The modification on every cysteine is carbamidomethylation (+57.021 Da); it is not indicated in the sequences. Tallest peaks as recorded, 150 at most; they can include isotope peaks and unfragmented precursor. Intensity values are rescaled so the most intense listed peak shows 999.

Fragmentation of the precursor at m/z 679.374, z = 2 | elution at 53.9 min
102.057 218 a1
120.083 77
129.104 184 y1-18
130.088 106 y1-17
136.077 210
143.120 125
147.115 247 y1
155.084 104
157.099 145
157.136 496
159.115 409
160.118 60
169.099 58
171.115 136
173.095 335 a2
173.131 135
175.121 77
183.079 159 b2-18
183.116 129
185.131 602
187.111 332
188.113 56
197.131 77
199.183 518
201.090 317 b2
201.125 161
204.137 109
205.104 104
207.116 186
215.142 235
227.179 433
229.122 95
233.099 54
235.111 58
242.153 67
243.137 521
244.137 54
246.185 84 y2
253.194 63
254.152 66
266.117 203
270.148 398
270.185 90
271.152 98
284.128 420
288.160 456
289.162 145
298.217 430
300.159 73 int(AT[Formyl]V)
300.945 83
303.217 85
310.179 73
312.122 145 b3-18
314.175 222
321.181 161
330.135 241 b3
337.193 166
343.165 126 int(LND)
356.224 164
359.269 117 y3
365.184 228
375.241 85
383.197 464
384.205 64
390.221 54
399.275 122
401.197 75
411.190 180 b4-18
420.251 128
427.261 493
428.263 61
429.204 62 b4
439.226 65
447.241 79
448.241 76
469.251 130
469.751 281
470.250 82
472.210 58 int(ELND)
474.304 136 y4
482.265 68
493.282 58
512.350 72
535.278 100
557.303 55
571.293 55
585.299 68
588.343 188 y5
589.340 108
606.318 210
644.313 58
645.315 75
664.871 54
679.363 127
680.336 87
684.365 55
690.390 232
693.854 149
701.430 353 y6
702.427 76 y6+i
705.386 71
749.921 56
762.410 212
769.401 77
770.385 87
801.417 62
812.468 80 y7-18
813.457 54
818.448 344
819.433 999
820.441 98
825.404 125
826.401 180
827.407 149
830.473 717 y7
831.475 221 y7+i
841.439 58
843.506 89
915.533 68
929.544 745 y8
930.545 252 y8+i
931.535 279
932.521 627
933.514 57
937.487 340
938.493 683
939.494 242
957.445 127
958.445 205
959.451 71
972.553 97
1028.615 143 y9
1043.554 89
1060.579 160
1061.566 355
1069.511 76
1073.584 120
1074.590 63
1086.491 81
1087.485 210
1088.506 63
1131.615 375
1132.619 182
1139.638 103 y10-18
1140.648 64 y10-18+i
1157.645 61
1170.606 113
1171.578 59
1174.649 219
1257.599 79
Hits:
1. EAT[Formyl]VVELNDLVK	0.90
Modifications: formylation on T3 | Monoisotopic mass: 1356.7137 Da | Intensity explained: 21% | Species: Brochothrix thermosphacta | Measured neutral mass: 1356.733 Da | Stretches of unproven order: E1-A2

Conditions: Conditions of this sample: material: bacterial cells; medium: meat simulation medium; time: exponential growth phase. The digesting enzyme was trypsin. Fragmentation was carried out by HCD, with Q Exactive HF-X as the instrument.